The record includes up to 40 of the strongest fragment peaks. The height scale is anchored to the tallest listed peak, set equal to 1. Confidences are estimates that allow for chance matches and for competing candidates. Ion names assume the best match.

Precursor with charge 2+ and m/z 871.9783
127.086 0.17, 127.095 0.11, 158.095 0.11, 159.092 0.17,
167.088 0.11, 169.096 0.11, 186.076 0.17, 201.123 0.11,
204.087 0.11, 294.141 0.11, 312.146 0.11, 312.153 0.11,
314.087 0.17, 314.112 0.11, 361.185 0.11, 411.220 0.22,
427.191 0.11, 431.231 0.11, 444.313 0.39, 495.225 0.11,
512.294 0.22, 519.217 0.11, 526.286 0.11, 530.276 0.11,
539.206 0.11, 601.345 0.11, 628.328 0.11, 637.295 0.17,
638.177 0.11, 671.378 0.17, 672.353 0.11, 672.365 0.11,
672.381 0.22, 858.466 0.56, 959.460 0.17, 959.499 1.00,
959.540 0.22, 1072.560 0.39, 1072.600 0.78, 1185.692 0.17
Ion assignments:
y3	431.231
y5	601.345
y6	672.381
y7	858.466
y8	959.499
y9	1072.600
y10	1185.692
b6	671.378
y1-NH3	158.095
b4-H2O	427.191
a2	201.123
imm W	159.092
First choice: LDESLLITWAGIQQR (confidence 99%)
Modifications: none
Elemental formula: C78H127N21O24
Share of listed intensity explained: 46%
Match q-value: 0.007
Neutral mass: 1741.942 Da
Stretches of unproven order: L1-L5, G11-I12, Q13-R15

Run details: The analysed material came from Cannabis sativa. Conditions of this sample: material: hypocotyl; treatment: cadmium + silicon. Enzymatic digestion was performed using trypsin. Fragment spectra were generated by CID and measured on TripleTOF 6600.